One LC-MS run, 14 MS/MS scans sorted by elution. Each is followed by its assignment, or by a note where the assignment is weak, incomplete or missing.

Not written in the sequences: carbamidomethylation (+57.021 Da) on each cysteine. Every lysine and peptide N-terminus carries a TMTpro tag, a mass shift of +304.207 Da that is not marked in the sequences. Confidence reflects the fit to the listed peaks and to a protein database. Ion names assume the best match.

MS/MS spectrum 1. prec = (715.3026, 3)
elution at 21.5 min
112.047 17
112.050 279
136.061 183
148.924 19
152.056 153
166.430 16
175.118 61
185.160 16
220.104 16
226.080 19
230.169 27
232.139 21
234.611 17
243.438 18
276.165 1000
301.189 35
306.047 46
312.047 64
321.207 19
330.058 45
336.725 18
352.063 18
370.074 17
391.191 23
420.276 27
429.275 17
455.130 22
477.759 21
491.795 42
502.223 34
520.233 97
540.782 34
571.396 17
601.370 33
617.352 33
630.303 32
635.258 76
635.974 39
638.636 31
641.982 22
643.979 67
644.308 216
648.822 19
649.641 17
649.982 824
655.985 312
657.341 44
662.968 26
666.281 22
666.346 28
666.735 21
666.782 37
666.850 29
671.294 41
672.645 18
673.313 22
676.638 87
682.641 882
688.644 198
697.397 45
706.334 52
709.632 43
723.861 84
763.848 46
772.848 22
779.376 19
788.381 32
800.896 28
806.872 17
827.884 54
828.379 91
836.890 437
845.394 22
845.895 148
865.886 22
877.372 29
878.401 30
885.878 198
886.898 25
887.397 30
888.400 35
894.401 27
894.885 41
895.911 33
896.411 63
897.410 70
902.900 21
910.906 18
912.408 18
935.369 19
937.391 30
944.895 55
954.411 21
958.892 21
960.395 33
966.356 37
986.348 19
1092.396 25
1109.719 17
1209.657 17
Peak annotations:
y1	175.118
y2	276.165
b3-H3PO4++	301.189
y3	391.191
b5++	477.759
y4-H2O	502.223
y4	520.233
b7-H3PO4++	540.782
b3-H3PO4	601.370
y5	635.258
b9-H3PO4++	648.822
precursor-H3PO4+++	682.641
b10-H3PO4++	706.334
b11-H3PO4++	763.848
b13-H3PO4++	885.878
y8	966.356
y10-H3PO4	1092.396
Matches:
* RAS[Phospho]VRGS[Phospho]SEDDEDTR (probable, 95%)
Precursor mass error: -2.1 ppm

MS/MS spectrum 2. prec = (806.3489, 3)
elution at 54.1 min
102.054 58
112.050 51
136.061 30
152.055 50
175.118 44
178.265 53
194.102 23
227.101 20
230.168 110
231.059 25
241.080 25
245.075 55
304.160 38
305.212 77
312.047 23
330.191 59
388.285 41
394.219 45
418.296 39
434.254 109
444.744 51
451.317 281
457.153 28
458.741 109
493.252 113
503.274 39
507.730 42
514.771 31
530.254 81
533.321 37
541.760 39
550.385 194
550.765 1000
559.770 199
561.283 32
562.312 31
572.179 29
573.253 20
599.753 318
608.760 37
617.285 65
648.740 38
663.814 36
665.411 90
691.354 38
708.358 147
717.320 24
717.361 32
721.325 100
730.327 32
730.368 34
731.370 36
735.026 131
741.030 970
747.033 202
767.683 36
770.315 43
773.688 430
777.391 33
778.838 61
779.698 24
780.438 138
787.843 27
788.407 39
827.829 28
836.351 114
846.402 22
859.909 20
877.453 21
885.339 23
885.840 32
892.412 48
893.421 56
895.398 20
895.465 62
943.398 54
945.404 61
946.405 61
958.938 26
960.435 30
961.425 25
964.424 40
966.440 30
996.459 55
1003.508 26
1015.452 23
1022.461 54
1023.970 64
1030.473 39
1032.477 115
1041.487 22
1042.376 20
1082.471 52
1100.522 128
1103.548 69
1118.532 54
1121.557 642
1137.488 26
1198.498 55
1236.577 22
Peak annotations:
imm E	102.054
cleaved tag	305.212
b3-H3PO4++	330.191
b4-H3PO4++	394.219
b1	434.254
y1	451.317
internal DPED	457.153
b5-H3PO4++	458.741
b2-H3PO4	503.274
b5++	507.730
y2	550.385
y7++	561.283
internal PEDDD	572.179
a2	573.253
b7-H3PO4++	599.753
b7++	648.740
y3	665.411
b10-H3PO4++	770.315
precursor-H3PO4+++	773.688
y4	780.438
b11-H3PO4++	827.829
y12-H3PO4++	859.909
y5-H2O	877.453
b12-H3PO4++	885.339
b12-H3PO4++ 13C	885.840
y5	895.465
y13-H3PO4++	943.398
y7-H2O	1103.548
y7	1121.557
b7-H3PO4	1198.498
y8	1236.577
Matches:
* ES[Phospho]RQES[Phospho]DPEDDDVK (secure, 99%)
Precursor mass error: -3.3 ppm

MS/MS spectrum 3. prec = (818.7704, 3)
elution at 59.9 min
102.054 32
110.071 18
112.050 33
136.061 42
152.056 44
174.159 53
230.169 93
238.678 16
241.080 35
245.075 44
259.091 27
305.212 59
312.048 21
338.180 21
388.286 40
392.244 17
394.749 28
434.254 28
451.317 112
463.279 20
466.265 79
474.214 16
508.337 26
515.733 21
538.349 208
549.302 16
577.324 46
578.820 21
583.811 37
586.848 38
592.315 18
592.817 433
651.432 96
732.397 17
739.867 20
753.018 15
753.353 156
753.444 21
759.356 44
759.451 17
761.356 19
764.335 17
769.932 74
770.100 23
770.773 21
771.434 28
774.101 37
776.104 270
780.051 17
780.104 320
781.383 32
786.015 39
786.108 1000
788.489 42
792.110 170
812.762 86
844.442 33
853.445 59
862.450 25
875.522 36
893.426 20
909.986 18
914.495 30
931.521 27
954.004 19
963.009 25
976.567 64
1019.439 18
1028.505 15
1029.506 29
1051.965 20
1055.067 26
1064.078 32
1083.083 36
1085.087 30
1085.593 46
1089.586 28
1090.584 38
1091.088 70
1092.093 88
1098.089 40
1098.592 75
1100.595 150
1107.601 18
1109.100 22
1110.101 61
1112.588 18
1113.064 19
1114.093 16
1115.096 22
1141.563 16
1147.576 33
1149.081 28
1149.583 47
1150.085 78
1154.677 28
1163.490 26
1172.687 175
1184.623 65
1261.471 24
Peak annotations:
imm H	110.071
cleaved tag	305.212
internal SHI	338.180
b1	392.244
y4++	394.749
y1	451.317
b2	463.279
b6++	466.265
y2	538.349
b8-H2O++	549.302
b3	577.324
y8++	586.848
b9-H3PO4++	592.817
y3	651.432
b11++	739.867
b12-H2O++	781.383
precursor-H3PO4+++	786.108
y4	788.489
precursor-H2O+++	812.762
b14-H3PO4++	853.445
y5	875.522
b14-H2O++	893.426
b15-H3PO4++	909.986
b6-NH3	914.495
b6	931.521
y6	976.567
y8-H2O	1154.677
y8	1172.687
b9-H3PO4	1184.623
Matches:
* SANPTRPSS[Phospho]PVTSHISK (probable, 90%)
* SANPTRPS[Phospho]SPVTSHISK (outside chance, 10%)
The peaks do not settle the modification site.
Precursor mass error: -1.3 ppm

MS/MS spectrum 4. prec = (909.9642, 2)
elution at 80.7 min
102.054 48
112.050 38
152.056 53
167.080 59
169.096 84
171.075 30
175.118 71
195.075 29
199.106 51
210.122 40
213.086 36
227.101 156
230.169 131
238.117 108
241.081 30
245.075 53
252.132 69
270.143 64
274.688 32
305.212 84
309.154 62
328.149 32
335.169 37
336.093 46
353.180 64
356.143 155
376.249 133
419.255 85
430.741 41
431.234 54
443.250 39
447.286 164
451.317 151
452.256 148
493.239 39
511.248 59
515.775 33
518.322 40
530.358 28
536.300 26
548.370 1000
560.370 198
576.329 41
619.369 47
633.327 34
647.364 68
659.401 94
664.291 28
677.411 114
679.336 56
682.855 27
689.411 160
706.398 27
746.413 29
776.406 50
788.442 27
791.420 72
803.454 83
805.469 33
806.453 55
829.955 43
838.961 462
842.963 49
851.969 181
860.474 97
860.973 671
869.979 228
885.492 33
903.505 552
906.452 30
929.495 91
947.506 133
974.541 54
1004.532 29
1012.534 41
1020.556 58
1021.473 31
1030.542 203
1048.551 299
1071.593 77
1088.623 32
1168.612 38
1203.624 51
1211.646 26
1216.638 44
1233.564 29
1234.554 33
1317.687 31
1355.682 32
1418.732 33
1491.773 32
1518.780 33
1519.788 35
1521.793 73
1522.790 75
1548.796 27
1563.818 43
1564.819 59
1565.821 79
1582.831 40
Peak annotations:
y1	175.118
cleaved tag	305.212
b1	419.255
y3	431.234
b2	518.322
b3	619.369
y5	633.327
b4	706.398
y6	746.413
b5-NH3	788.442
b5	805.469
precursor-H3PO4++	860.973
b8-H3PO4	1088.623
y11-H3PO4	1203.624
Matches:
* NVTSVTS[Phospho]LTTQQR (uncertain, 50%)
* NVTSVT[Phospho]SLTTQQR (uncertain, 40%)
The peaks do not settle the modification site.

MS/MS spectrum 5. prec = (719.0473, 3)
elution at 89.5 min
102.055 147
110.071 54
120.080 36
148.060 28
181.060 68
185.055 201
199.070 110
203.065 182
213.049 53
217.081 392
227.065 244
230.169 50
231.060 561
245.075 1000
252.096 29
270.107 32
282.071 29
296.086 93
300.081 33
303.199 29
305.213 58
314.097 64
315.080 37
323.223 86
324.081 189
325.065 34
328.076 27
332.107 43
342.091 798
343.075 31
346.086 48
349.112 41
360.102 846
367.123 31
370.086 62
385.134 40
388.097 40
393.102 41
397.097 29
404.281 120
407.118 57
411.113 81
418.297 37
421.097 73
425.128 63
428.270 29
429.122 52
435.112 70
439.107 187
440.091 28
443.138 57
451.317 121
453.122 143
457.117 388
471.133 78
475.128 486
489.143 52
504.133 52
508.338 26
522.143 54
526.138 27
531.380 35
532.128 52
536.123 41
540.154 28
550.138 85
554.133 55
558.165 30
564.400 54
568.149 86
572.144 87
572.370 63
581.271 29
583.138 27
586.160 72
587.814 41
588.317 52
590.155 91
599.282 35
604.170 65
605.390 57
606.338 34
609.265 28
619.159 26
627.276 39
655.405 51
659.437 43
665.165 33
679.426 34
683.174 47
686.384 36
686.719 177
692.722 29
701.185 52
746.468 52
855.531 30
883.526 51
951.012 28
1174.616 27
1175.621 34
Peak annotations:
imm E	102.055
imm H	110.071
cleaved tag	305.213
b1	418.297
y1	451.317
b2	531.380
y2	564.400
y8-H3PO4++	587.814
y8-H3PO4++ 13C	588.317
b3	659.437
y3	679.426
precursor-H3PO4+++	686.384
b4	746.468
a5	855.531
b5	883.526
y8-H3PO4	1174.616
y8-H3PO4 13C	1175.621
Matches:
* LIQSHPES[Phospho]AEDLK (uncertain, 60%)

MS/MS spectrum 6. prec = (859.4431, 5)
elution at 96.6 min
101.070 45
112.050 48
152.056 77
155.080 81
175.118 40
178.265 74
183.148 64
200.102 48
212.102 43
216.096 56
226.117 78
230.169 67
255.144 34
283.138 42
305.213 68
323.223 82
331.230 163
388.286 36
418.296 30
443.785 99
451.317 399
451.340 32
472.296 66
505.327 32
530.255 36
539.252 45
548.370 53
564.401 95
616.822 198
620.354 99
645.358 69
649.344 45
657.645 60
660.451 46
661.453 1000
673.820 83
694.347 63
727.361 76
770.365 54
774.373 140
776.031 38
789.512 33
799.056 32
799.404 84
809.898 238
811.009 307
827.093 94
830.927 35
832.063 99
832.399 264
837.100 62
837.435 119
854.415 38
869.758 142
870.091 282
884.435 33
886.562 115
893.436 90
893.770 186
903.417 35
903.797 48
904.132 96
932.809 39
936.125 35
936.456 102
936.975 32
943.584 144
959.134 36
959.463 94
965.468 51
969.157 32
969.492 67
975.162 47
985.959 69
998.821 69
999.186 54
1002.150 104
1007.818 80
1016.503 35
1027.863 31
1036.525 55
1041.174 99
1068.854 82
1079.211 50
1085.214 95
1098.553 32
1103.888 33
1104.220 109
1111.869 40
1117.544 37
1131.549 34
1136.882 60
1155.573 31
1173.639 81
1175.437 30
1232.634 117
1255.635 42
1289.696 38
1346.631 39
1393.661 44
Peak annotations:
imm Q	101.070
internal GAA	200.102
internal GPG	212.102
internal PGA	226.117
internal GPGA	283.138
cleaved tag	305.213
y3++	331.230
y6++	443.785
y1	451.317
y7++	472.296
b2	505.327
y2	564.401
b3	620.354
y3	661.453
b20+++	776.031
y5	789.512
b14-H3PO4++	809.898
b22+++	832.063
b22+++ 13C	832.399
b23+++	869.758
b23+++ 13C	870.091
y6	886.562
b24+++	893.436
b24+++ 13C	893.770
b25+++	936.125
b25+++ 13C	936.456
y7	943.584
b27+++	1007.818
b30+++	1117.544
b12	1393.661
Matches:
* SLDGAAAAESTDRS[Phospho]PRPTSAPAIAQSQVTEGPGAPIK (favoured, 70%)

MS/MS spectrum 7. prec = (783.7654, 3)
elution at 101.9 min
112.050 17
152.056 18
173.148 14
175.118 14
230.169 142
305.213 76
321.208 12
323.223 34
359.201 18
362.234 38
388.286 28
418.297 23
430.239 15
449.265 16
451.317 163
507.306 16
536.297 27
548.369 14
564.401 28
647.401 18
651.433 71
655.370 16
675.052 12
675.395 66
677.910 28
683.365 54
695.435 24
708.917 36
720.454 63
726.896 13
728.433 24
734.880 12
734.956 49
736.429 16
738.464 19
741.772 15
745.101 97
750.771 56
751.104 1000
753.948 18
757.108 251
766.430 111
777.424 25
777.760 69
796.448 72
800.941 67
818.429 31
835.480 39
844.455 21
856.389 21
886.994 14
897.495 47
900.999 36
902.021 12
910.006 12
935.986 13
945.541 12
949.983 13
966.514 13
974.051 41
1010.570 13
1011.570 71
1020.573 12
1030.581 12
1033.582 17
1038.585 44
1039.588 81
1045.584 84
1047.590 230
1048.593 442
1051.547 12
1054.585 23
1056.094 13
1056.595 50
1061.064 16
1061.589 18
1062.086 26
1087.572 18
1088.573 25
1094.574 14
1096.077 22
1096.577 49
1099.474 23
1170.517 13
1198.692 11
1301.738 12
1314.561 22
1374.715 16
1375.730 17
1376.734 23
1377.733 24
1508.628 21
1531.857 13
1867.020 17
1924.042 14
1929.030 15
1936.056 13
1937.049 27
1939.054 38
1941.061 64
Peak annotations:
cleaved tag	305.213
b1	362.234
b2	449.265
y1	451.317
b3	536.297
y2	564.401
y3	651.433
a4	655.370
y7-H3PO4++	677.910
b4	683.365
b8++	708.917
y4-H3PO4	720.454
y7++	726.896
y8-H3PO4++	728.433
precursor-H3PO4+++	751.104
b9++	766.430
y8++	777.424
precursor-H2O+++	777.760
b5	796.448
b10-H3PO4++	800.941
y4	818.429
y5-H3PO4	835.480
b11-H3PO4++	844.455
b6	897.495
b12-H3PO4++	900.999
y11-H3PO4++	902.021
y12-H3PO4++	945.541
b12++	949.983
b7-H2O	966.514
b9	1531.857
Matches:
* GSSFLTSKDS[Phospho]SLK (secure, 99%)
Precursor mass error: -2.8 ppm

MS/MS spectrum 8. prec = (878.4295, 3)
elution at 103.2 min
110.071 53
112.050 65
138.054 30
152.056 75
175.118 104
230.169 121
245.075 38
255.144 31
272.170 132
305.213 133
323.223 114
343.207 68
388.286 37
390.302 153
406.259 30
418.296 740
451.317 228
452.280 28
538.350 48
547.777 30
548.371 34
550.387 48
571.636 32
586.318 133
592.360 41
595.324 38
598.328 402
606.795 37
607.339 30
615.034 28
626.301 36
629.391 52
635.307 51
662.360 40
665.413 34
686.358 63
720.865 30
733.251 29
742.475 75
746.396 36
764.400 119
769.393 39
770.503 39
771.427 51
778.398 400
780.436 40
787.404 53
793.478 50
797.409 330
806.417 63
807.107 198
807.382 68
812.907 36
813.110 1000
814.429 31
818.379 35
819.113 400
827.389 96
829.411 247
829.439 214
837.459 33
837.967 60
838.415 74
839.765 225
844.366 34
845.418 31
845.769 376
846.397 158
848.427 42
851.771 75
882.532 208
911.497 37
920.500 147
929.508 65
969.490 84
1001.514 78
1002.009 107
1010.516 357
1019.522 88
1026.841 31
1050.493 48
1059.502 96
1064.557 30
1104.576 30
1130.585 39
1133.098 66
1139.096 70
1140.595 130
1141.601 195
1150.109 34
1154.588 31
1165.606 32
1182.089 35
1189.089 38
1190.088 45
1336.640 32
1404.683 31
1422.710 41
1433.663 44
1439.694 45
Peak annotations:
y1	175.118
y2-NH3	255.144
y2	272.170
cleaved tag	305.213
y3	343.207
a1	390.302
b1	418.296
y12-H3PO4++	586.318
y6	598.328
y11++	606.795
y12-H2O++	626.301
b3	629.391
y12++	635.307
y14-H3PO4++	686.358
b4	742.475
y8-H3PO4	764.400
y16-H3PO4++	778.398
y16-H2O++	818.379
y16++	827.389
b14-H3PO4++	837.459
b14-H3PO4++ 13C	837.967
y8-H2O	844.366
precursor-H3PO4+++	845.769
b6-H3PO4	882.532
y9-H3PO4	920.500
b16-H3PO4++	969.490
y21-H3PO4++	1059.502
Matches:
* LPNLAS[Phospho]PSAEGPPRPS[Phospho]PGTAPR (probable, 95%)
Precursor mass error: -2.6 ppm

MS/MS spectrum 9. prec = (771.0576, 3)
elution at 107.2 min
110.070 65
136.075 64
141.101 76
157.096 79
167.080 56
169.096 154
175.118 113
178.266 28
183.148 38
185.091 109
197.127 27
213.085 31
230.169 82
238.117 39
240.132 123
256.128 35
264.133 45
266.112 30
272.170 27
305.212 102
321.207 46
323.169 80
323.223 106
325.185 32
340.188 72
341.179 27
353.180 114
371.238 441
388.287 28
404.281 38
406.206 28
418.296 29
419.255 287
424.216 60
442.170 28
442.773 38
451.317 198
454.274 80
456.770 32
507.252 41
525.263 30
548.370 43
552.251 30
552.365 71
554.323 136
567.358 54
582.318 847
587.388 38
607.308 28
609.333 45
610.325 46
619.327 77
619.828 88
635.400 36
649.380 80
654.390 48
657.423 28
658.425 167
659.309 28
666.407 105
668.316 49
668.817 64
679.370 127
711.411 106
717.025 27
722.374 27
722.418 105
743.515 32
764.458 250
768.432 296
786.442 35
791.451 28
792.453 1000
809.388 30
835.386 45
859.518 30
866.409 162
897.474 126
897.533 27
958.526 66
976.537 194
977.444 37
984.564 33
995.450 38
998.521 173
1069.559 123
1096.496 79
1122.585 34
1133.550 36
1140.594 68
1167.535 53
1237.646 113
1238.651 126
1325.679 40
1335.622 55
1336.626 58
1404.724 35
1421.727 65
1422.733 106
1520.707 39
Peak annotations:
imm Y	136.075
internal PA-CO	141.101
internal PS-CO	157.096
internal PS-H2O	167.080
internal PA	169.096
y1	175.118
internal PS	185.091
internal PV	197.127
internal SPA-H2O	238.117
internal PAA	240.132
internal SPA	256.128
cleaved tag	305.212
internal PAAT	341.179
internal PSPA	353.180
y3	371.238
b1	419.255
internal PSPAA	424.216
y4-H3PO4	454.274
internal PSPAAT	525.263
y4	552.251
a2	554.323
y5-H3PO4	567.358
b2	582.318
y13-H3PO4++	619.327
y13-H3PO4++ 13C	619.828
y6-H3PO4	654.390
y13-H2O++	659.309
y13++	668.316
y13++ 13C	668.817
b3	679.370
y7-H3PO4	711.411
a4	764.458
y8-H3PO4	768.432
b4	792.453
y7	809.388
y8	866.409
y9-H3PO4	897.474
b6-H2O	958.526
b6	976.537
y9-H2O	977.444
y9	995.450
y10-H3PO4	998.521
y11-H3PO4	1069.559
y10	1096.496
y12-H3PO4	1140.594
y11	1167.535
y13-H3PO4	1237.646
y13-H3PO4 13C	1238.651
y13	1335.622
y13 13C	1336.626
y15-H3PO4	1421.727
y15-H3PO4 13C	1422.733
Matches:
* NYPLPSPAATEGGSLT[Phospho]PVR (secure, 99%)
Precursor mass error: -3.1 ppm

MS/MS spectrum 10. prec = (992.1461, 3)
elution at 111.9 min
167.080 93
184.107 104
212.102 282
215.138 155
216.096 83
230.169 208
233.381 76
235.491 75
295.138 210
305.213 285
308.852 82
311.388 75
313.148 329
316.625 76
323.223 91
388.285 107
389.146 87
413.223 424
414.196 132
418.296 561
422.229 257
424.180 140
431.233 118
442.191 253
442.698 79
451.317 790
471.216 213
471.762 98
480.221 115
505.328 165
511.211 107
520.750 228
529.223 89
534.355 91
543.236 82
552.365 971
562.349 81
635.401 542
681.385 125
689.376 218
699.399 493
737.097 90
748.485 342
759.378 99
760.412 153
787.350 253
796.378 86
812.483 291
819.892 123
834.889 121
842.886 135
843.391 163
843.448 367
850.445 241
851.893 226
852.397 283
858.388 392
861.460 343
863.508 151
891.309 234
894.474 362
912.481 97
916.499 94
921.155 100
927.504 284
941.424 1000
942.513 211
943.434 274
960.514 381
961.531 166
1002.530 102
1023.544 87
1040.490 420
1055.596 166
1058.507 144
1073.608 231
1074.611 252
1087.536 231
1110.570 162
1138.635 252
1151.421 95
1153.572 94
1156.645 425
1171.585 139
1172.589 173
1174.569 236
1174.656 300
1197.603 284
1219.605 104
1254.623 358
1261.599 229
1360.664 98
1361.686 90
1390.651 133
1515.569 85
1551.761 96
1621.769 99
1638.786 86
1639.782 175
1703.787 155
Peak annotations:
internal PN-CO	184.107
internal PN	212.102
internal LT	215.138
internal NT	216.096
internal TPN-H2O	295.138
cleaved tag	305.213
internal TPN	313.148
internal CDL	389.146
internal TPNT	414.196
b1	418.296
internal PNTE	442.191
y1	451.317
b2	505.328
internal PNTES	529.223
y2-H2O	534.355
y2	552.365
y3-CH4SO	635.401
y3-H2O	681.385
b4-H3PO4	689.376
y3	699.399
y4-CH4SO	748.485
b5-H3PO4	760.412
b4	787.350
y4	812.483
y12-CH4SO++	819.892
y12-H2O++	842.886
y12-NH3++	843.391
y12++	851.893
y12++ 13C	852.397
b5	858.388
b6-H3PO4	861.460
y5-CH4SO	863.508
y5	927.504
b6-H2O	941.424
y6-CH4SO	1023.544
b7-H2O	1040.490
b7	1058.507
b8-H3PO4	1073.608
b8-H3PO4 13C	1074.611
y6	1087.536
y7-CH4SO	1110.570
b8-H2O	1153.572
b8	1171.585
b8 13C	1172.589
y7	1174.569
b9-H3PO4	1174.656
y8-CH4SO	1197.603
b9-H2O	1254.623
y8	1261.599
y9	1390.651
y12-CH4SO	1638.786
Matches:
* LSS[Phospho]DATVLTPNTESSCDLM[Oxidation]TK (probable, 95%)
Precursor mass error: -1.5 ppm

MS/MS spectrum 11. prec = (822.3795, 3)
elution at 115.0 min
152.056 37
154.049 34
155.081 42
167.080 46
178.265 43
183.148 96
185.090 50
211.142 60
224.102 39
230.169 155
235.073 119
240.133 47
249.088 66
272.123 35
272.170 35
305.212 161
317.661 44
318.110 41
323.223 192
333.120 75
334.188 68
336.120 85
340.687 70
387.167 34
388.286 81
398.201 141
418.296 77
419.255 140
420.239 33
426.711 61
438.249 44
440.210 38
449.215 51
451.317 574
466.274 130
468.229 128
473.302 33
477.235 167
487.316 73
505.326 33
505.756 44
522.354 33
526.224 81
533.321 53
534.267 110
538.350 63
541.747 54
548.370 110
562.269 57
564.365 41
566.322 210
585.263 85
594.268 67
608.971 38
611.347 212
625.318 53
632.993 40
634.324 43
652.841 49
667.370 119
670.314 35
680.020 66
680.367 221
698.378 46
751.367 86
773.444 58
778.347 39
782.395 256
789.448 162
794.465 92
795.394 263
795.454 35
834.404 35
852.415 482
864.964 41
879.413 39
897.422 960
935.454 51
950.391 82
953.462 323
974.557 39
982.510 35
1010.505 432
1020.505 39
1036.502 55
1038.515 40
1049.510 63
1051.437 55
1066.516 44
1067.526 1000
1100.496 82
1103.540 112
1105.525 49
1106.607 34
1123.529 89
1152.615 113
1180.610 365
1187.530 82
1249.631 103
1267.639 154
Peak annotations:
internal SM[Oxidation]	235.073
internal M[Oxidation]T	249.088
cleaved tag	305.212
internal SM[Oxidation]T-H2O	318.110
internal SM[Oxidation]T	336.120
y3-H3PO4++	340.687
y4-H3PO4++	398.201
b1	419.255
y5-H3PO4++	426.711
y1	451.317
y6-H3PO4++	477.235
y6++	526.224
b2	566.322
y8-H3PO4++	594.268
y2	611.347
b3	667.370
y3-H3PO4	680.367
y3	778.347
b4	782.395
y4-H3PO4	795.394
y5-H3PO4	852.415
b5-H2O	879.413
b5	897.422
y5	950.391
y6-H3PO4	953.462
a6	982.510
b6	1010.505
b7-H2O	1049.510
y6	1051.437
b7	1067.526
y7-H3PO4	1100.496
a8	1152.615
b8	1180.610
y8-H3PO4	1187.530
b9-H2O	1249.631
b9	1267.639
Matches:
* NFTDDLGLSM[Oxidation]TGDS[Phospho]CK (secure, 98%)
Precursor mass error: +0.7 ppm

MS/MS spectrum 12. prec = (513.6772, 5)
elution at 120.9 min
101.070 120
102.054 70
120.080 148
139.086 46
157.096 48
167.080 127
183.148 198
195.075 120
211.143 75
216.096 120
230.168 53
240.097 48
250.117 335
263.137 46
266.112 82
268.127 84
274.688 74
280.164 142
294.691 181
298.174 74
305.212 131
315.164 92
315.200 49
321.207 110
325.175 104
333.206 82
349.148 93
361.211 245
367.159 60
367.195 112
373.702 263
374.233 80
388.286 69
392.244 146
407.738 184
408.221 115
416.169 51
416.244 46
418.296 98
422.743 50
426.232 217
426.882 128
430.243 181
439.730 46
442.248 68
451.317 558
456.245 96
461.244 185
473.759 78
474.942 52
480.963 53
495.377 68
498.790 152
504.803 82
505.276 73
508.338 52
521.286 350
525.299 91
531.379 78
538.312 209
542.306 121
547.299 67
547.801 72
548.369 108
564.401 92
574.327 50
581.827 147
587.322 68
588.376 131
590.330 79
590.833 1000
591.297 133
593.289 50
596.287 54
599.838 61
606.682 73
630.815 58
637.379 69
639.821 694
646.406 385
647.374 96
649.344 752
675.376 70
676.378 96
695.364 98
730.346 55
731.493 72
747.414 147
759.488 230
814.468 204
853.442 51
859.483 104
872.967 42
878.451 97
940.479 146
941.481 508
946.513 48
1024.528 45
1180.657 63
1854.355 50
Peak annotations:
imm Q	101.070
imm E	102.054
internal PLS-H2O	280.164
y2++	294.691
internal PLS	298.174
cleaved tag	305.212
internal SQV	315.164
b1	392.244
y4++	407.738
internal QPLS	426.232
y8+++	426.882
y5-H3PO4++	442.248
y1	451.317
y6-H3PO4++	498.790
b2	521.286
internal PLSQV	525.299
y7-H3PO4++	542.306
y2	588.376
y8-H3PO4++	590.833
y7++	591.297
y8-H2O++	630.815
y8++	639.821
y9-H3PO4++	647.374
b3	649.344
y4	814.468
y12++	853.442
b5	859.483
b6	946.513
y8-H3PO4	1180.657
Matches:
* SEQPLSQVLPSLS[Phospho]PEHK (secure, 99%)
Precursor mass error: -1.9 ppm

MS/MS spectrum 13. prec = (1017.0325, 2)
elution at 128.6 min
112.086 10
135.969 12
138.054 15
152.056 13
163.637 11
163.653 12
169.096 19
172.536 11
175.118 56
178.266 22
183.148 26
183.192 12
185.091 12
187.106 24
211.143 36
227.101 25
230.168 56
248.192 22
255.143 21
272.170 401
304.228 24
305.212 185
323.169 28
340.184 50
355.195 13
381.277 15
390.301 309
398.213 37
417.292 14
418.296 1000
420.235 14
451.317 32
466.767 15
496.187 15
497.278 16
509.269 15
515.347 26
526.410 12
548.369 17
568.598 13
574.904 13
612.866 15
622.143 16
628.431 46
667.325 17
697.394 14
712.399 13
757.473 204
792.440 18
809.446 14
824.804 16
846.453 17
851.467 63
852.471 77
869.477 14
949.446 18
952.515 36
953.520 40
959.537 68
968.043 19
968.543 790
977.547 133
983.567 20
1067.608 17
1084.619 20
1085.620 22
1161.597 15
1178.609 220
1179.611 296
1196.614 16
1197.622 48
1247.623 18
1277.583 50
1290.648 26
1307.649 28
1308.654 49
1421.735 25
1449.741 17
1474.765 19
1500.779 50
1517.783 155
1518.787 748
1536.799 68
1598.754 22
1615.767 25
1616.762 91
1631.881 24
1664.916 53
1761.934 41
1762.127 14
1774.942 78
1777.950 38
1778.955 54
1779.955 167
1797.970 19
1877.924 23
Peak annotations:
imm R-NH3	112.086
y1	175.118
internal PL-CO	183.148
internal PL	211.143
internal EP	227.101
y2-NH3	255.143
y2	272.170
cleaved tag	305.212
internal PLE	340.184
internal PGSL	355.195
a1	390.301
y4-H3PO4	398.213
b1	418.296
y4	496.187
y5-H3PO4	497.278
b2	515.347
b3	628.431
internal PLEPET	667.325
y7-H3PO4	697.394
b4	757.473
y9-H3PO4	851.467
y9	949.446
y10-H3PO4	952.515
y10-H3PO4 13C	953.520
precursor-H3PO4++	968.043
b6	983.567
b7	1084.619
b7 13C	1085.620
y12-H3PO4	1178.609
y12-H3PO4 13C	1179.611
y13-H3PO4	1307.649
y15-H3PO4	1517.783
y15	1615.767
Matches:
* LPLEPETPGSLVGS[Phospho]PR (secure, 99%)
Precursor mass error: -3.1 ppm

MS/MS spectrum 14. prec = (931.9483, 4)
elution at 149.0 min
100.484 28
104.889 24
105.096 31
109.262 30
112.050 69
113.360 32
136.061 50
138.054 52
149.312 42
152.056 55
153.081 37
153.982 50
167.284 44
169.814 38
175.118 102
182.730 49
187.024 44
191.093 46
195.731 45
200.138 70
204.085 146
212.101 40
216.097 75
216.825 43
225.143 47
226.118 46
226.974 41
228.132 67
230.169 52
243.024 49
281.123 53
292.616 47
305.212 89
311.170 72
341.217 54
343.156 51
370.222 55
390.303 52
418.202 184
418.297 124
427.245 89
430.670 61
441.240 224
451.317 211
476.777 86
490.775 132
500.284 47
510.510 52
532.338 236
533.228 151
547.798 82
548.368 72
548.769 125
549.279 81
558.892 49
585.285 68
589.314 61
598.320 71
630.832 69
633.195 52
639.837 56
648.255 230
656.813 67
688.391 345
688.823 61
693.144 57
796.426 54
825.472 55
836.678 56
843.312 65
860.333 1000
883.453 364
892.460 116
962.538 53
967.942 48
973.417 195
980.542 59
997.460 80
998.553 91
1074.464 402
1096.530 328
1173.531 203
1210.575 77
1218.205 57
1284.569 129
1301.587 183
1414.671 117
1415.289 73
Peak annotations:
y1	175.118
internal LN-CO	200.138
internal PN	212.101
internal NT	216.097
internal LN	228.132
cleaved tag	305.212
internal PNV	311.170
internal LNI	341.217
a1	390.303
y3	418.202
b1	418.297
y7++	430.670
b2	532.338
y4	533.228
y5	648.255
b4-H3PO4	688.391
y7-NH3	843.312
y7	860.333
y8	973.417
b6	997.460
b7-H3PO4	998.553
y9	1074.464
b7	1096.530
y10	1173.531
b8	1210.575
y11-NH3	1284.569
y11	1301.587
y12	1414.671
Matches:
* INSS[Phospho]PNVNTTASGVEDLNIIQVTIPDDDNER (favoured, 75%)
* INS[Phospho]SPNVNTTASGVEDLNIIQVTIPDDDNER (outside chance, 25%)
The peaks do not settle the modification site.

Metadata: Phosphoproteomics runs (pSer/pThr/pTyr) of TMT-labelled multiplexed samples, acquired in several TMT batches, each fractionated before LC-MS. Sample details: fraction: 1. Cleavage enzyme: trypsin. Peptides were fragmented with HCD.